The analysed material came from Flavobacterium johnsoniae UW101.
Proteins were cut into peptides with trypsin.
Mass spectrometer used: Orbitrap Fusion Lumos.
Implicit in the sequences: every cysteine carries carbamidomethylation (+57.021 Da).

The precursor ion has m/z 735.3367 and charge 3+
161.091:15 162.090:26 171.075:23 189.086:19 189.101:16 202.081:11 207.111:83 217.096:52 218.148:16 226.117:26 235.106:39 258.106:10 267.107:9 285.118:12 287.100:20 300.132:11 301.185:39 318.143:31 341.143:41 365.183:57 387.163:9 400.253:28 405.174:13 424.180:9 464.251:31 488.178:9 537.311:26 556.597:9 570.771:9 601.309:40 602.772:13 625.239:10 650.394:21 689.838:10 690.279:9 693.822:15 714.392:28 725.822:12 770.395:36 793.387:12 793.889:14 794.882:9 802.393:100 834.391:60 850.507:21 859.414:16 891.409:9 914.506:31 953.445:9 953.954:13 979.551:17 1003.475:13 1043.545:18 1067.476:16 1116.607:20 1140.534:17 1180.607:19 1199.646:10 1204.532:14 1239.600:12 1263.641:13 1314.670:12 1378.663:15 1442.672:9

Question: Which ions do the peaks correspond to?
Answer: 218.148: y2, 365.183: y3, 464.251: y4, 601.309: y5, 714.392: y6, 914.506: y8, 1043.545: y9, 1180.607: y10, 1442.672: y12, 834.391: y14++, 891.409: y15++, 235.106: b2, 301.185: y3-CH4SO, 400.253: y4-CH4SO, 537.311: y5-CH4SO, 650.394: y6-CH4SO, 850.507: y8-CH4SO, 979.551: y9-CH4SO, 1116.607: y10-CH4SO, 1263.641: y11-CH4SO, 1378.663: y12-CH4SO, 802.393: y14-CH4SO++, 859.414: y15-CH4SO++, 217.096: b2-H2O, 318.143: b3-H2O, 405.174: b4-H2O, 207.111: a2, 341.143: int PQD, 488.178: int PQDM(ox), 625.239: int PQDM(ox)H

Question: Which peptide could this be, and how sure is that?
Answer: FSTSNPQDM(ox)HESILHVM(ox)AK
Posterior probability: 99%
Close rivals: none

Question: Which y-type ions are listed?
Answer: y2, y3, y4, y5, y6, y8, y9, y10, y12, y14 and y15.